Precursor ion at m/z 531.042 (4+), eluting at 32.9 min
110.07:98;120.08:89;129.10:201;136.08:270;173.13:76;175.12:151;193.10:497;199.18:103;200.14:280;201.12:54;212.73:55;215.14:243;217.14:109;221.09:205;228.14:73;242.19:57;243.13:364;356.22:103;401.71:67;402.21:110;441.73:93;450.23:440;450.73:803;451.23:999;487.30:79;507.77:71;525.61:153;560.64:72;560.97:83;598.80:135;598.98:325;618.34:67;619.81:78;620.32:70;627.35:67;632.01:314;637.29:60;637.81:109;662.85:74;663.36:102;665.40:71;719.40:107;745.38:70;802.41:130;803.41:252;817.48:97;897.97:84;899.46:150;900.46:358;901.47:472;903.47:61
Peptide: NLVDELIKKGEEEHQALR (prob. 99%)
PTMs: none; Share of listed intensity explained: 23%; Bond coverage: 9 of 17; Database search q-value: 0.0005; From protein: Polyhydroxyalkanoate synthesis regulator (DEACI_0844, A0A8S0WEJ7); Precursor neutral mass: 2120.139 Da; Order taken from the database: N1-L2, E5-L6, K9-E11, E12-H14, Q15-L17
Assigned peaks:
- 175.12: y1
- 487.30: y4
- 441.73: y7(2+)
- 598.80: y10(2+)
- 662.85: y11(2+)
- 719.40: y12(2+)
- 560.64: y14(3+)
- 897.97: y15(2+)
- 598.98: y15(3+)
- 632.01: y16(3+)
- 228.14: b2
- 200.14: a2
- 356.22: internal ELI
- 110.07: imm H
- 663.36: y11(2+) iso1

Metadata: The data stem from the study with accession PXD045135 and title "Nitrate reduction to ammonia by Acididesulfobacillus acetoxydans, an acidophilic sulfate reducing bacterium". The sample comes from Acididesulfobacillus acetoxydans. Recorded for this sample: strain: DSM 29876; material: cells; medium: anoxic basal medium with glycerol and yeast extract; time: mid-exponential phase; treatment: nitrate as electron acceptor (20 mM nitrate). Proteolysis was carried out with trypsin. Mass spectrometer: Orbitrap Exploris 480. Fragmentation method: HCD.